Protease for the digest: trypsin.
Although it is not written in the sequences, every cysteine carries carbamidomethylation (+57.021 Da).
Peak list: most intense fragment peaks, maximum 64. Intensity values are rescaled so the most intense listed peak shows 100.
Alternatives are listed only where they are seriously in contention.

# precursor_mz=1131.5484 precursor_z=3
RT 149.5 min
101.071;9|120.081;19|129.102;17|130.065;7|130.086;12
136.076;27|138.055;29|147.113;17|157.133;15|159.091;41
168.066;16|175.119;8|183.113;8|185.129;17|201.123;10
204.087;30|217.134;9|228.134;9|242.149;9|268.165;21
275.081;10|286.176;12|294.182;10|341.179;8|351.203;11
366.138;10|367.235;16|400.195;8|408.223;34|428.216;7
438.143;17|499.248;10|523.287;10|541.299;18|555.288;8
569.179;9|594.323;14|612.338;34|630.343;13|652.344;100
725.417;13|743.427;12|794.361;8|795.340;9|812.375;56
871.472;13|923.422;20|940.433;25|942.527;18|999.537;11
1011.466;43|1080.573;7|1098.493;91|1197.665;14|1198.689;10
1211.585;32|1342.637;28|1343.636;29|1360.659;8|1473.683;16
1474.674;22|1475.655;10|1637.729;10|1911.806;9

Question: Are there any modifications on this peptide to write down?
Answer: No, none.

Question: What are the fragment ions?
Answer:
* 652.344 = y(6)
* 1098.493 = y(10)
* 812.375 = y(7)
* 1011.466 = y(9)
* 159.091 = immonium W
* 612.338 = b(7)-H2O
* 408.223 = y(4)
* 1211.585 = y(11)
* 1343.636 = y(12) 13C
* 1342.637 = y(12)
* 136.076 = immonium Y
* 940.433 = y(8)
* 1474.674 = y(13) 13C
* 268.165 = b(3)-H2O
* 923.422 = y(8)-NH3
* 120.081 = immonium F
* 942.527 = b(10)
* 541.299 = b(6)-H2O
* 147.113 = y(1)
* 185.129 = b(2)
* 129.102 = y(1)-H2O
* 438.143 = internal NCY
* 1473.683 = y(13)
* 367.235 = b(4)-H2O
* 157.133 = a(2)
* 1197.665 = b(13)
* 725.417 = b(8)-H2O
* 630.343 = b(7)
* 871.472 = b(9)
* 743.427 = b(8)
* 286.176 = b(3)
* 130.086 = y(1)-NH3
* 999.537 = b(11)
* 351.203 = y(3)
* 275.081 = internal NC
* 201.123 = internal TV
* 294.182 = y(2)
* 228.134 = internal AGV
* 242.149 = internal LQ
* 101.071 = immonium Q
* 795.340 = y(7)-NH3
* 400.195 = internal WVN
* 555.288 = y(5)
* 183.113 = internal TV-H2O

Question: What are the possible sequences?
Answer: AITVSSALQAGVVWVNCYMMLSAQCPFGGFK (secure)

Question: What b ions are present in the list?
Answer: b2, b3, b7, b8, b9, b10, b11 and b13.